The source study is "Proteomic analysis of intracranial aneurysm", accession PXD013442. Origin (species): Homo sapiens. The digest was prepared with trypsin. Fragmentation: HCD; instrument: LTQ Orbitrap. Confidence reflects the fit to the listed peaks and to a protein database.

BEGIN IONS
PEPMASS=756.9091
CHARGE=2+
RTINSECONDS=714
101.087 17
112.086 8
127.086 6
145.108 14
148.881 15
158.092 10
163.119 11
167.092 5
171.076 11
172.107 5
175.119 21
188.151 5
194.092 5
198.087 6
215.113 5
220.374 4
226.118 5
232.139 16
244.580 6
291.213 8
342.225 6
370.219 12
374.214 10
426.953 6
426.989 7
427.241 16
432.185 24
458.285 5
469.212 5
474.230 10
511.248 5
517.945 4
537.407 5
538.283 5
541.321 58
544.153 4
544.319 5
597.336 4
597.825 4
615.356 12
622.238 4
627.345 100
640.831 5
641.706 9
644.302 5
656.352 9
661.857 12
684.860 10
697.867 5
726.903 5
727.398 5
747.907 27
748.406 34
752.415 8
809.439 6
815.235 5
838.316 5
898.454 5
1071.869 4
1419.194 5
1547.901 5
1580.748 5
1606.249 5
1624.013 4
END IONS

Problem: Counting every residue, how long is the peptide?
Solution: It has 13 residues.

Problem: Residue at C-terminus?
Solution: R, that is, arginine.

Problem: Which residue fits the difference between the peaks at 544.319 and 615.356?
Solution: They sit 71.037 apart, and that matches alanine (A) (residue mass 71.037).

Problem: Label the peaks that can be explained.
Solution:
* 175.119 = y1 +R
* 374.214 = y4 +AGA
* 544.319 = y6 +GL
* 615.356 = y7 +A
* 752.415 = y8 +H
* 809.439 = y9 +G
* 541.321 = y10^2 +K[iTRAQ4plex]
* 627.345 = y12^2 +GD
* 432.185 = b3 +[iTRAQ4plex]-N[Deamidated]GD
* 898.454 = b6 +K[iTRAQ4plex]GH
* 158.092 = y1-17
* 232.139 = a1
* 747.907 = parent-18^2
* 112.086 = imm(R-17)
* 145.108 = tag ion
* 748.406 = parent-18^2 iso1

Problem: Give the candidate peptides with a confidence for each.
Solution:
1. [iTRAQ4plex]-N[Deamidated]GDK[iTRAQ4plex]GHAGLAGAR (98%)

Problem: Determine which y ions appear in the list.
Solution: y1, y4, y6, y7, y8, y9, y10 and y12.

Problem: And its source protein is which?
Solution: Collagen alpha-2(I) chain (COL1A2, P08123), residues 507 to 519.

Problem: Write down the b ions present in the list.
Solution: b3 and b6.

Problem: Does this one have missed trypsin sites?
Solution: The peptide has 1, after K4.